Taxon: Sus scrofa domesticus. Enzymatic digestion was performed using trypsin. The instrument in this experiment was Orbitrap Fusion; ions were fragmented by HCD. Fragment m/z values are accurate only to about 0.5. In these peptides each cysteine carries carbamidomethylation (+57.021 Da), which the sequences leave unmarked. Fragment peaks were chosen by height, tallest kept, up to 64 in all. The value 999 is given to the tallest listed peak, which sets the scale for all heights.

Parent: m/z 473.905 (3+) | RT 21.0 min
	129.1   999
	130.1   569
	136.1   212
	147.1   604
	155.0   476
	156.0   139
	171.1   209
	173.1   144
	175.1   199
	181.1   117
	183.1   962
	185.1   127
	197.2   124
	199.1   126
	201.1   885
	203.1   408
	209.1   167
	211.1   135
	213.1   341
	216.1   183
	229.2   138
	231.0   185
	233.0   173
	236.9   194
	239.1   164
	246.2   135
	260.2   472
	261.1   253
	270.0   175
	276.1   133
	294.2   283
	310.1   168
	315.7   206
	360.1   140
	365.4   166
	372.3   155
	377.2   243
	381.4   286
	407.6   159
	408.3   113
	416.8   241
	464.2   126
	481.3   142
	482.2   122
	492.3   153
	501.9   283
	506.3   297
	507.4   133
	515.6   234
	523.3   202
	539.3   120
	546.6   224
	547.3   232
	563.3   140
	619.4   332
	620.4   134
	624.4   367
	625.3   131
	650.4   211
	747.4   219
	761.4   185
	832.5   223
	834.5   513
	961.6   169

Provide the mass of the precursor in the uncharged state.
The calculation (m/z − 1.00728) × 3 returns 1418.693 Da.

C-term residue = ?
Residue: lysine (K).

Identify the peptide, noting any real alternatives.
EVVMEAHTTQFK
Reliability: high

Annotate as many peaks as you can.
147.1 [y1] | 294.2 [y2] | 523.3 [y4] | 624.4 [y5] | 761.4 [y6] | 381.4 [y6++] | 832.5 [y7] | 416.8 [y7++] | 961.6 [y8] | 481.3 [y8++] | 546.6 [y9++] | 229.2 [b2] | 129.1 [y1-H2O] | 276.1 [y2-H2O] | 211.1 [b2-H2O] | 310.1 [b3-H2O] | 201.1 [a2] | 625.3 [y5 isotope]

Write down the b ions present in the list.
b2.

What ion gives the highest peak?
m/z 129.1 is labelled y1-H2O, which refers to the last residue (K), charge 1+ after loss of water.

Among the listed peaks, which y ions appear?
y1, y2, y4, y5, y6, y7, y8 and y9.

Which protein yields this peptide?
1-phosphatidylinositol 4,5-bisphosphate phosphodiesterase (PLCB3, F1RQ08), residues 1073 to 1084 (other genes whose proteins hold it: 17).